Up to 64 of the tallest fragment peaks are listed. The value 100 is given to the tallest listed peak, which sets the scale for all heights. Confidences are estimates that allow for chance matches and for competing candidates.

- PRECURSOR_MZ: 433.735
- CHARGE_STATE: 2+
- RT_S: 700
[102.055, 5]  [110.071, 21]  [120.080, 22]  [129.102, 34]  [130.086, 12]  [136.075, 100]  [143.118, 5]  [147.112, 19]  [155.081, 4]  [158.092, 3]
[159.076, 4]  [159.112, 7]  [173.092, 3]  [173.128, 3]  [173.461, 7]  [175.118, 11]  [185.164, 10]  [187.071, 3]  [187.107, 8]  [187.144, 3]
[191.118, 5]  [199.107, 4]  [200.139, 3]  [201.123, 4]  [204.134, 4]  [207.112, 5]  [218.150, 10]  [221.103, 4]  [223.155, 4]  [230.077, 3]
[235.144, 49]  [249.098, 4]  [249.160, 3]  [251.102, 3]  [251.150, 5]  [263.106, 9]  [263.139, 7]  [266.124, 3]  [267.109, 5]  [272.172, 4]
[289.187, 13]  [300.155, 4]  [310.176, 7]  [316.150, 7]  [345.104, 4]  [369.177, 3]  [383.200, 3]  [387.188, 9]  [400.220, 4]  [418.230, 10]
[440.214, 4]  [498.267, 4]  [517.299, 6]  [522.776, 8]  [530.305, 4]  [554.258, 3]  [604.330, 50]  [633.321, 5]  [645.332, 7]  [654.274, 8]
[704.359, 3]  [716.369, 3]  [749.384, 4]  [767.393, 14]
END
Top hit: VYSVEAAK, 99%
Theoretical neutral mass: 865.4545 Da
Matched intensity: 62%
Bond coverage: 7 of 7
Measured neutral mass: 865.455 Da
Order not shown by the fragments: none
Fragment annotation: 102.06: imm. E | 129.10: y1-H2O | 130.09: y1-NH3 | 136.08: imm. Y | 147.11: y1 | 159.11: int(SV-CO) | 187.11: int(SV) | 200.14: y2-H2O | 201.12: y2-NH3 | 218.15: y2 | 235.14: a2 | 251.10: int(YS) | 263.14: b2 | 289.19: y3 | 300.16: int(VEA) | 316.15: int(SVE) | 387.19: int(SVEA) | 400.22: y4-H2O | 418.23: y4 | 517.30: y5 | 604.33: y6 | 749.38: y7-H2O | 767.39: y7

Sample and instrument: Enzyme: trypsin. The instrument in this experiment was Orbitrap Fusion; ions were fragmented by HCD.